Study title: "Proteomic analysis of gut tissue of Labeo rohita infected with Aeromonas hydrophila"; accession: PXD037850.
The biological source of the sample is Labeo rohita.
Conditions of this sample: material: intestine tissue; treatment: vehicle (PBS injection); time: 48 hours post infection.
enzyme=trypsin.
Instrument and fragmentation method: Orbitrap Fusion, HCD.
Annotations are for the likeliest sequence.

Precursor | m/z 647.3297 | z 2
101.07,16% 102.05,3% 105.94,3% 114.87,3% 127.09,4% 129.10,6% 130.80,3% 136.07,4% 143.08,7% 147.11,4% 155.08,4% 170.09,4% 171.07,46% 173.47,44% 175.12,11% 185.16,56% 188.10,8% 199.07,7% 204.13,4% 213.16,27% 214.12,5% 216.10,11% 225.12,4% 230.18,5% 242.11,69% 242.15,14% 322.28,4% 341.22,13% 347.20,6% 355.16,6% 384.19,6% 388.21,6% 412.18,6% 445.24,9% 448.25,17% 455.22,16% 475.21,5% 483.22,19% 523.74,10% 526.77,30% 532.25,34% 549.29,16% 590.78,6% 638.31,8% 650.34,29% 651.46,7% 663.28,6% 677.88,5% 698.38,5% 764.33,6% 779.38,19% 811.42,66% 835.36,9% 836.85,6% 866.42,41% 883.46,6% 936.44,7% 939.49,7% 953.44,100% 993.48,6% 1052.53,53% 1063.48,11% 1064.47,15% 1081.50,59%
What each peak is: y1 +R at 175.12; y3 +AT at 347.20; y4 +T at 448.25; y5 +T at 549.29; y6 +T at 650.34; y7 +E at 779.38; y8 +S at 866.42; y9 +S at 953.44; y10 +Q at 1081.50; b2 +VL at 213.16; b3 +Q at 341.22; y10-H2O at 1063.48; y10-NH3 at 1064.47; y10-H2O++ at 532.25; a2 at 185.16; internal-QS-CO at 188.10; internal-QS at 216.10; internal-LQ at 242.15; imm(Q) at 101.07; imm(E) at 102.05
Best match: VLQSSETTTATR
Certainty: high, 90%
Mods: none
Calculated mass: 1292.6572 Da
Backbone bonds with an ion: 9 of 11
Neutral mass: 1292.645 Da
Stretches of unproven order: V1-L2, A10-T11